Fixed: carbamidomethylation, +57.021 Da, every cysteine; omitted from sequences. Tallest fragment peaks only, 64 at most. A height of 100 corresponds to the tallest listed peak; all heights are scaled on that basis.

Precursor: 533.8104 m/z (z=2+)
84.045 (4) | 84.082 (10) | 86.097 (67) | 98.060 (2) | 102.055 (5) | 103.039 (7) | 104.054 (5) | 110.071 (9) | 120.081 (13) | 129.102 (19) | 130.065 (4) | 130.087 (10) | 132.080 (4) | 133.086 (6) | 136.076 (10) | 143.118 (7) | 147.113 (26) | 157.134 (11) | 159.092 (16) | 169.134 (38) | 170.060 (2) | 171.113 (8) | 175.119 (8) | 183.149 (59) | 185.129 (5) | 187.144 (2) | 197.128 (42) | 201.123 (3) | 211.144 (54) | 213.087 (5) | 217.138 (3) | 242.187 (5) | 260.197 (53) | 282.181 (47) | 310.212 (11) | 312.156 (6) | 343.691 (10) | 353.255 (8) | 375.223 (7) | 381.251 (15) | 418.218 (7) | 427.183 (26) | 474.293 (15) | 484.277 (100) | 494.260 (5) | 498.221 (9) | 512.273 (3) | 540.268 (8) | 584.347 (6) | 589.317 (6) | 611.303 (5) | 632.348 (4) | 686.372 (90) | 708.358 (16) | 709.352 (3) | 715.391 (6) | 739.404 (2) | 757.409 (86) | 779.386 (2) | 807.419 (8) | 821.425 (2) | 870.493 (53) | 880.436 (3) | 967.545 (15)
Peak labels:
147.11	y1 +K
260.20	y2 +L
375.22	y3 +D
474.29	y4 +V
589.32	y5 +D
686.37	y6 +P
343.69	y6^2
757.41	y7 +A
870.49	y8 +L
967.55	y9 +P
484.28	y9^2
197.13	b2 +VP
310.21	b3 +L
381.25	b4 +A
807.42	b8
129.10	y1-H2O
130.09	y1-NH3
242.19	y2-H2O
739.40	y7-H2O
169.13	a2
353.26	a4
157.13	int LA-CO
183.15	int PL-CO
185.13	int LA
211.14	int PL
213.09	int PD
282.18	int PLA
312.16	int PDV
427.18	int PDVD
494.26	int PLAPD
540.27	int PDVDL
84.08	imm. K-NH3
86.10	imm. L/I
Peptide call: VPLAPDVDLK (confidence 0.99)
Molecular formula: C49H83N11O15; Mass error: -0.7 ppm; Backbone bonds with an ion: 9 of 9; Order taken from the database: none

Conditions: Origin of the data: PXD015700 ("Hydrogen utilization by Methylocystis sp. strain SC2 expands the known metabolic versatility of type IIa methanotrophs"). The sample analysed here came from Methylocystis hydrogenophila. Sample conditions: strain: SC2; material: cells. The proteins had been digested by trypsin. Instrument of acquisition: Q Exactive.